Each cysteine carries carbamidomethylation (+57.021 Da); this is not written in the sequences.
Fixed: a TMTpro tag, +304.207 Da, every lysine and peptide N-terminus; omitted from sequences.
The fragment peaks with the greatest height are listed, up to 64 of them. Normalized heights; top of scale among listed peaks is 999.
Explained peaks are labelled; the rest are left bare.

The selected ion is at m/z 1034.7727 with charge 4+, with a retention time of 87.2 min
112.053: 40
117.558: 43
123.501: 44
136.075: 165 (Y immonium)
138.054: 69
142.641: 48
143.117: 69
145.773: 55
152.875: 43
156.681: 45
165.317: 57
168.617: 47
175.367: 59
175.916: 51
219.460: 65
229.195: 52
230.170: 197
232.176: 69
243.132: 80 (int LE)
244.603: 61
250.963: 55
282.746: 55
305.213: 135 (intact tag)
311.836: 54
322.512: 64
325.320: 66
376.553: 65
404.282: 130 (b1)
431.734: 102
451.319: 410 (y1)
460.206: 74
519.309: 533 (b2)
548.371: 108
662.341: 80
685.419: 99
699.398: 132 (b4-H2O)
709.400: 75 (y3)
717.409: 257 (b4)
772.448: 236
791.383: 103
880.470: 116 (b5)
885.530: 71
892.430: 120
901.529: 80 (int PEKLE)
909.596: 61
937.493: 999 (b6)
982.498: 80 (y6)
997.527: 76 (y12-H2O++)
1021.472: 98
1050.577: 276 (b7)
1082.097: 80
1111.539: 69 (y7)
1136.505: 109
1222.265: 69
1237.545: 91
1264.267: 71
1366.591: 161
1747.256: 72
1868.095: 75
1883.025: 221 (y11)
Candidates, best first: {"VDPTYGLESSCIAGTGPDEPEKLEGSEEEK": "90%"}
Calculated monoisotopic mass: 4135.0613 Da; Precursor error: +0.1 ppm; Intensity explained: 53%; Bond coverage: 11 of 29; Species: Mus musculus; Observed mass: 4135.062 Da

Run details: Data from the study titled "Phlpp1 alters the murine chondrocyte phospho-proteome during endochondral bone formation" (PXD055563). Species: Mus musculus. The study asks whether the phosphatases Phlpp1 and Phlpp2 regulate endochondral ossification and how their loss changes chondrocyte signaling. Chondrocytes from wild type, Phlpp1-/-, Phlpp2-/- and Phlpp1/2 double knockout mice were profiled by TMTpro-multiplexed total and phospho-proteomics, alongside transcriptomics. The peptides come from proteins digested with trypsin. MS used: Orbitrap Fusion Lumos.